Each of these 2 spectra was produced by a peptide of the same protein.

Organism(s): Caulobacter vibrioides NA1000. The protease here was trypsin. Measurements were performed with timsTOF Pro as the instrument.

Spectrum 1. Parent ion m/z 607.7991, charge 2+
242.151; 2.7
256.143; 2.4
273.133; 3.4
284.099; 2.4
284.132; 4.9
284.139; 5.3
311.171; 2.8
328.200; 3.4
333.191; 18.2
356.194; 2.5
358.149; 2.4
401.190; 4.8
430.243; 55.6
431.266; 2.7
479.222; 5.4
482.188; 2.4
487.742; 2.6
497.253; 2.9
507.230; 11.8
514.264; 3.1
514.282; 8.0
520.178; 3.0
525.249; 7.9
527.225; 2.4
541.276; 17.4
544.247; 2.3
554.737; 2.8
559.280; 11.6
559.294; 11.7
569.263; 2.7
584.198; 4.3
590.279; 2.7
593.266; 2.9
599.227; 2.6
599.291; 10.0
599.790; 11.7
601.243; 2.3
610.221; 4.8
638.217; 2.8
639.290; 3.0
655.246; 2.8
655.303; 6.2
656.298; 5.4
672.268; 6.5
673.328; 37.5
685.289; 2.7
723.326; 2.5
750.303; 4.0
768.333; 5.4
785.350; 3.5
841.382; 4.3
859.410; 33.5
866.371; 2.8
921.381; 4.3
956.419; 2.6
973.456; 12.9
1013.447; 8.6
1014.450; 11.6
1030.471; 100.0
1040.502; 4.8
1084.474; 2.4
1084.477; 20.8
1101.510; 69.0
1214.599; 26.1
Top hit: IAGNWNEPWK
How sure: firm, 99%
Peak identities: 242.151 is b3 | 256.143 is internal PW-CO | 284.139 is internal PW | 328.200 is a4 | 333.191 is y2 | 356.194 is b4 | 358.149 is internal GNW | 430.243 is y3 | 507.230 is y8-NH3++ | 525.249 is b5-NH3 | 527.225 is internal WNEP | 541.276 is y4-H2O | 559.294 is y4 | 599.291 is precursor-NH3++ | 599.790 is precursor-NH3++ iso1 | 639.290 is b6-NH3 | 656.298 is y5-NH3 | 673.328 is y5 | 768.333 is b7-NH3 | 785.350 is b7 | 859.410 is y6 | 956.419 is y7-NH3 | 973.456 is y7 | 1013.447 is y8-NH3 | 1030.471 is y8 | 1084.477 is y9-NH3 | 1101.510 is y9 | 1214.599 is precursor

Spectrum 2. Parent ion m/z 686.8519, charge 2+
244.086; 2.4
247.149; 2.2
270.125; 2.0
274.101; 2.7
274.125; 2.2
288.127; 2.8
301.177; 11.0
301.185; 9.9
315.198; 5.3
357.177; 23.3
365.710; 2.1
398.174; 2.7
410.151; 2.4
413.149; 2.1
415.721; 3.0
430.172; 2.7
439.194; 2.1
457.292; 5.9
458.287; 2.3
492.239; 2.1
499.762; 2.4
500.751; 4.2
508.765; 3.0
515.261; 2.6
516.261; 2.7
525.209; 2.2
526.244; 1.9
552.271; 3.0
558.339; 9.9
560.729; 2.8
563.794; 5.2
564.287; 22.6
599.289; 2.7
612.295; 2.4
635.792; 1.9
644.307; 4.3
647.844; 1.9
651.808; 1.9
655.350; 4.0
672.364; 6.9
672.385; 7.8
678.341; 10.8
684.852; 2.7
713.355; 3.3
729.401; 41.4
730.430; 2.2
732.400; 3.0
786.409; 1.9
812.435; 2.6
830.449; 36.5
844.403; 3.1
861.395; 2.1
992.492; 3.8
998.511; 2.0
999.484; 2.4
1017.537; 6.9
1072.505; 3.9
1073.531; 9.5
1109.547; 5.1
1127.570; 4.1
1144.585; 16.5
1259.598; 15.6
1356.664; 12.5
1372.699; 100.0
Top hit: LDQWTGNTRPGK
How sure: firm, 99%
Peak identities: 301.185 is y3 | 357.177 is b3 | 415.721 is y8++ | 430.172 is internal DQW | 457.292 is y4 | 499.762 is y9-H2O++ | 508.765 is y9++ | 558.339 is y5 | 563.794 is y10-H2O++ | 564.287 is y10-NH3++ | 644.307 is b5 | 655.350 is y6-NH3 | 672.385 is y6 | 678.341 is precursor-NH3++ | 729.401 is y7 | 812.435 is y8-H2O | 830.449 is y8 | 998.511 is y9-H2O | 999.484 is y9-NH3 | 1072.505 is b9 | 1127.570 is y10-NH3 | 1144.585 is y10 | 1259.598 is y11 | 1372.699 is precursor

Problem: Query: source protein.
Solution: Acylamino-acid-releasing enzyme (CCNA_02065, A0A0H3C9P9).

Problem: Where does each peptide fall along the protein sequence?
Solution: IAGNWNEPWK (566-575), LDQWTGNTRPGK (689-700).

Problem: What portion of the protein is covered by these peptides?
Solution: 22 of 700 amino acid residues (3%).